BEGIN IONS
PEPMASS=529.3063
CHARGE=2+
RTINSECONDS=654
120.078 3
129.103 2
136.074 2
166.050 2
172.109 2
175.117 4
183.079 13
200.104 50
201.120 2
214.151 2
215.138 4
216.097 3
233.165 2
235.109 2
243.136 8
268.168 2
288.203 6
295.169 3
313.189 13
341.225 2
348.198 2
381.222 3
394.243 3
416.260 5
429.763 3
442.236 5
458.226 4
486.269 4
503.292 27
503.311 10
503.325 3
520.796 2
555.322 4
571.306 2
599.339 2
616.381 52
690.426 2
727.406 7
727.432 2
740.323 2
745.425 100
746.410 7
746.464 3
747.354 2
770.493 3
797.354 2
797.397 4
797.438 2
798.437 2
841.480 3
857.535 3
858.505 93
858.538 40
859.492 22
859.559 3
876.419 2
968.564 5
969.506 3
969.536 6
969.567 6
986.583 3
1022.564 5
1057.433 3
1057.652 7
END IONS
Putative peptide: AQIEISQIR
Probability: 99%
Modified residues: none
Matched intensity: 72%
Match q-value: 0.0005
Protein: Myosin head (A0A0K0E2W2)
Residues whose order the peaks leave open: none
Annotation:
  745.425 y(6)
  858.505 y(7)
  616.381 y(5)
  200.104 b(2)
  503.292 y(4)
  183.079 b(2)-NH3
  313.189 b(3)
  243.136 internal IE
  727.406 y(6)-H2O
  288.203 y(2)
  969.536 y(8)-NH3
  969.567 y(8)-H2O isotope
  442.236 b(4)
  968.564 y(8)-H2O
  416.260 y(3)
  486.269 y(4)-NH3
  555.322 b(5)
  215.138 internal IE-CO
  175.117 y(1)
  458.226 internal EISQ
  986.583 y(8)
  216.097 internal SQ
  429.763 y(7) 2+
  841.480 y(7)-NH3
  520.796 precursor-NH3 2+
  172.109 a(2)
  599.339 y(5)-NH3

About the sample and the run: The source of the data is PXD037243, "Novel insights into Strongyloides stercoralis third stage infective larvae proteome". Sample origin: Strongyloides stercoralis. Sample conditions: material: infective third-stage larvae (iL3); time: 3 days agar plate culture; extract: RapiGest SF in TEAB lysate, tryptic digest. The protein sample was treated with trypsin for digestion. The data come from TripleTOF 5600.